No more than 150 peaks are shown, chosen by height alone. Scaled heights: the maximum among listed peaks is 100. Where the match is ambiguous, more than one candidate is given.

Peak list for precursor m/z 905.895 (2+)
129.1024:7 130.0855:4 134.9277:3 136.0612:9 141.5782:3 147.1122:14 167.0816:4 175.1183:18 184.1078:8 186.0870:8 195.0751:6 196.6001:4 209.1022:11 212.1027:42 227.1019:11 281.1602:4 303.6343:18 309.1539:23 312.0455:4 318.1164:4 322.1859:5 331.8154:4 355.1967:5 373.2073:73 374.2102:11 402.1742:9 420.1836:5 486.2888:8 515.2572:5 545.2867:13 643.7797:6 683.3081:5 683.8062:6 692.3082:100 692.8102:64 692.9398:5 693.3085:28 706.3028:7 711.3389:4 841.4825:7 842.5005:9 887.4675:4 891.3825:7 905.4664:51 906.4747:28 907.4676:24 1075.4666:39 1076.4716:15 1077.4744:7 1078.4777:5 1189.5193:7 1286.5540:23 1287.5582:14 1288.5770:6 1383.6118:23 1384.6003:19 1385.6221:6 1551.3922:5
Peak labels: 175.12 y1 +R, 545.29 y4 +PIC(cam), 891.38 y7 +GQ(deam)C(cam), 1075.47 y9 +PS, 1189.52 y10 +N, 1286.55 y11 +P, 643.78 y11++, 1383.61 y12 +P, 692.31 y12++, 318.12 y2-NH3, 683.31 y12-H2O++, 683.81 y12-NH3++, 184.11 int. PN-CO, 212.10 int. PN, 309.15 int. PNP, 692.81 y12++ 13C, 693.31 y12++ 13C2, 1076.47 y9 13C, 1077.47 y9 13C2, 1078.48 y9 13C3, 1287.56 y11 13C
Candidate: ESPNPPNPSGQ(deam)C(cam)PIC(cam)R [high, 85%]; or something unlisted [very low, 15%]
Chemical formula: C73H115N23O27S2 | Theoretical neutral mass: 1809.7774 Da | Matched intensity: 53% | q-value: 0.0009

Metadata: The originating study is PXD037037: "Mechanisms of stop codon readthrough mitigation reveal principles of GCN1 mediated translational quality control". Organisms in this study: Caenorhabditis elegans and Homo sapiens. Digestion protease: trypsin. Acquisition: HCD on Q Exactive HF.